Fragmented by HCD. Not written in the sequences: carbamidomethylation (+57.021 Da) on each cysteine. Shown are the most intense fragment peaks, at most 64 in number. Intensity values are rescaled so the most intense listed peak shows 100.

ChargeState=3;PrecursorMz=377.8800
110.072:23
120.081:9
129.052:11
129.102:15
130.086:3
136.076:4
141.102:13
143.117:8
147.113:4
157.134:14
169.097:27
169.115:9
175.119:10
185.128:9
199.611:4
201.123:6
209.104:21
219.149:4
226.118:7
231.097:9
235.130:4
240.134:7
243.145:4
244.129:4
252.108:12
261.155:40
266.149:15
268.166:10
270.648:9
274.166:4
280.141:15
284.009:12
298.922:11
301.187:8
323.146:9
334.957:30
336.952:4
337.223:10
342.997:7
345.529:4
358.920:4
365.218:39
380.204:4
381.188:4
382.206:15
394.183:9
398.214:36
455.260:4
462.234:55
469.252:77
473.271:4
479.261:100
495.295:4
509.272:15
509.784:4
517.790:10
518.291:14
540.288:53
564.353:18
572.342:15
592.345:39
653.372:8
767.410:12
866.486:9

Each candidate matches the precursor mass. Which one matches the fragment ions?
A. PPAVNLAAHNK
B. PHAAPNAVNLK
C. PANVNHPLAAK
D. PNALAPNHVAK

A - PPAVNLAAHNK. For the b and y ions, the match counts are 16 for A, 2 for B, 4 for C and 2 for D.

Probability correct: 0.99
Peaks accounted for: y1 (147.113); y2 (261.155); y3 (398.214); y3++ (199.611); y4 (469.252); y4++ (235.130); y5 (540.288); y5++ (270.648); y6 (653.372); y7 (767.410); y8 (866.486); y10++ (517.790); y10+++ (345.529); b3 (266.149); b4 (365.218); b5 (479.261); b6 (592.345); y1-H2O (129.102); y1-NH3 (130.086); y2-H2O (243.145); y2-NH3 (244.129); y3-H2O (380.204); y3-NH3 (381.188); y10-NH3++ (509.272); b5-NH3 (462.234); a4 (337.223); a6 (564.353); int(PA-CO) (141.102); int(LA-CO) (157.134); int(PA) (169.097); int(LA) (185.128); int(AH) (209.104); int(HN) (252.108); int(PAV) (268.166); int(AAH) (280.141); int(AHN) (323.146); int(PAVN) (382.206); int(AAHN) (394.183); int(PAVNL) (495.295); imm. H (110.072)